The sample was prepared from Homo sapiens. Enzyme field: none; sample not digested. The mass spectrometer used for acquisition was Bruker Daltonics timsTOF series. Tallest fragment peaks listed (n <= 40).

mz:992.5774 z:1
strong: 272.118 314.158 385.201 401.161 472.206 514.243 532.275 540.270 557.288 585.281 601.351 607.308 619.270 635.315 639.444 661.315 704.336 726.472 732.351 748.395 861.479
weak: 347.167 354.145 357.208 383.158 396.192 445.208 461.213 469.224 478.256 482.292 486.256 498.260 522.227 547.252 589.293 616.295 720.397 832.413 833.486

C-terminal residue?
L/I, leucine or isoleucine.

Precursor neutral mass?
991.570 Da; that is (m/z − 1.00728) times 1.

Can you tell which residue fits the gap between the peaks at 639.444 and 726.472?
The gap comes to 87.028. The residue that fits is serine (S), residue mass 87.032.

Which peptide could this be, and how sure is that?
HESPALILL
ID confidence: confident, 99%

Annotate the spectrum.
354.145 is b3, 522.227 is b5, 635.315 is b6, 639.444 is y6, 726.472 is y7, 748.395 is b7, 833.486 is a8, 861.479 is b8
Further peaks fit a co-eluting peptide: AEAIEAFQL, 1+, precursor 991.50. Ions: 272.118 is b3, 385.201 is b4, 514.243 is b5, 585.281 is b6, 607.308 is y5, 720.397 is y6, 732.351 is b7